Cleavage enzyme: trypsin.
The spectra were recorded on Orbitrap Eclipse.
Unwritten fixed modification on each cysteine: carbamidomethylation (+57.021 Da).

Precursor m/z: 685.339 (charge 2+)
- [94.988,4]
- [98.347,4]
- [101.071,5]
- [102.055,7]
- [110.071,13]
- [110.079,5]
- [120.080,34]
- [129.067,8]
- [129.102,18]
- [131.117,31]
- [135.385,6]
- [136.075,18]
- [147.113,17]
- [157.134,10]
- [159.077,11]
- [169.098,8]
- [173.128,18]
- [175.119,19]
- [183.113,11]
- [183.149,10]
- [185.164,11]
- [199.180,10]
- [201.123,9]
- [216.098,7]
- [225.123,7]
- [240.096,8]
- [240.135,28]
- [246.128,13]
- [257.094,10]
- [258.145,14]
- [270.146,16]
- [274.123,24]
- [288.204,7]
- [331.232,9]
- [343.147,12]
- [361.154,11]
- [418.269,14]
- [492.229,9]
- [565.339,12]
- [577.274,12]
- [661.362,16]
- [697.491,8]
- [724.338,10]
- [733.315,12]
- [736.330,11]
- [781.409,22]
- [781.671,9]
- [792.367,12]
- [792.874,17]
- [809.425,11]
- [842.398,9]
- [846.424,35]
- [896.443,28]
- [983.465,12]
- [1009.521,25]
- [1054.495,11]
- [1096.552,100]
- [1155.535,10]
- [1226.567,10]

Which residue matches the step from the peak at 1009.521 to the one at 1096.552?
The interval measures 87.031 and matches serine (S), residue mass 87.032.

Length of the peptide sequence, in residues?
Peptide length = 12 residues.

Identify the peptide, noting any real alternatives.
LCSLDTDFSALK
Est. probability: 99%

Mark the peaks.
120.080	imm(F)
129.102	y1-H2O
147.113	y1
246.128	a2
274.123	b2
331.232	y3
343.147	b3-H2O
361.154	b3
418.269	y4
565.339	y5
781.409	y7
896.443	y8
1009.521	y9
1096.552	y10
Likely interfering peptide: ASVLVLDEATAHLDAENER, 3+, precursor 685.01. Ions: b2 159.077, y1 175.119, b3 258.145, y6 733.315, y9 1054.495, y10 1155.535